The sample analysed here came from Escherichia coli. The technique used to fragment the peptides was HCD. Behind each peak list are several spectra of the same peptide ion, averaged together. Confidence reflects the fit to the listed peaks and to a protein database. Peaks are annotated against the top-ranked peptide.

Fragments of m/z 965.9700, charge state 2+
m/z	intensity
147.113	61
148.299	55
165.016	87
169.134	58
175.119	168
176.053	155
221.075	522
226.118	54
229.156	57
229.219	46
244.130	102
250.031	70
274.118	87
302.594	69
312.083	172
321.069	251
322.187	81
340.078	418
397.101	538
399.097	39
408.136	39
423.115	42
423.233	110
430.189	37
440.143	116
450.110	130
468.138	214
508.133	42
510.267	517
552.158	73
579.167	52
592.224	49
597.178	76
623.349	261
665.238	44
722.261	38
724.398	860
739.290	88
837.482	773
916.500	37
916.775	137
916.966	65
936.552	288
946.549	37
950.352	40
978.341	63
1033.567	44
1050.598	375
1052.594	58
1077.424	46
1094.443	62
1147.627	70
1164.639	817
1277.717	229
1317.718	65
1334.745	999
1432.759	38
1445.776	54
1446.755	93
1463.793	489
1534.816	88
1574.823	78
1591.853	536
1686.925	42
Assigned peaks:
175.119 → y1 +R
322.187 → y2 +F
423.233 → y3 +T
510.267 → y4 +S
623.349 → y5 +L
724.398 → y6 +T
837.482 → y7 +I
936.552 → y8 +V
1050.598 → y9 +N
1164.639 → y10 +N
1277.717 → y11 +L
1334.745 → y12 +G
1463.793 → y13 +E
1534.816 → y14 +A
1591.853 → y15 +G
1094.443 → b10
1033.567 → y9-NH3
1147.627 → y10-NH3
1317.718 → y12-NH3
1445.776 → y13-H2O
1446.755 → y13-NH3
1574.823 → y15-NH3
1077.424 → b10-NH3
Suggested sequence: F(diox)C(cam)GAEGLNNVITLSTFR (almost certain, 99%)
Calculated monoisotopic mass: 1929.9255 Da
Share of listed intensity explained: 62%
Bond coverage: 15 of 16
From protein: Thiol peroxidase (tpx, P0A862)
Position in protein: 94-110